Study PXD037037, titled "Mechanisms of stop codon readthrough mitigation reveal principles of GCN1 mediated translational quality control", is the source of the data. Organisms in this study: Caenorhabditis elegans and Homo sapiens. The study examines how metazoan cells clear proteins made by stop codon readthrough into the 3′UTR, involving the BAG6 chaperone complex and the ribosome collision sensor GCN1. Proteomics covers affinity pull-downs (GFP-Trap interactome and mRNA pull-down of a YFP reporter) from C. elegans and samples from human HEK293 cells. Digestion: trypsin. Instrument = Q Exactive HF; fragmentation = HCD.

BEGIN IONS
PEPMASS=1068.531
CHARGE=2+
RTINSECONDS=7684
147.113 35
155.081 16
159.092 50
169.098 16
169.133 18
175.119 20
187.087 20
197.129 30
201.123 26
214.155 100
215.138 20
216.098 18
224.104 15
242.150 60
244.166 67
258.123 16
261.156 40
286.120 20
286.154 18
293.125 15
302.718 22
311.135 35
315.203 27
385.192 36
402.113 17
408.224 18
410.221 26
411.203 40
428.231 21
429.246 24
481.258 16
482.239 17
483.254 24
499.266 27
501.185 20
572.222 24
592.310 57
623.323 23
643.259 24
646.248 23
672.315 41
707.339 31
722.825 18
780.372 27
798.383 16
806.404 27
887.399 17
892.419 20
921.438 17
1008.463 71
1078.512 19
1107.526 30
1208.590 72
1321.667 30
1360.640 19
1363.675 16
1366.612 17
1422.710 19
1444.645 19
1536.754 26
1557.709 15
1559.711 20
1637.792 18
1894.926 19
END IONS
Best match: QIWATNTITVSDVDYNAPK
ID confidence: 90%
Modifications: none
Molecular formula: C95H146N24O32
Monoisotopic mass: 2135.0535 Da
Share of listed intensity explained: 61%
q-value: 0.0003
Organism: Caenorhabditis elegans
Measured neutral mass: 2135.047 Da
Fragment assignments:
214.155: a2
1208.590: y11
1008.463: y9
244.166: y2
242.150: b2
592.310: y5
159.092: imm W
411.203: b3-NH3
147.113: y1
707.339: y6
197.129: internal TI-H2O
1107.526: y10
1321.667: y12
499.266: b4
315.203: y3
806.404: y7
201.123: internal TV
410.221: b3-H2O
1536.754: y14
429.246: y4
428.231: b3
215.138: internal TI
1422.710: y13
1894.926: y17
216.098: internal TN
1637.792: y15
921.438: y8
482.239: b4-NH3
169.098: internal AP
481.258: b4-H2O
258.123: internal WA
798.383: b7-NH3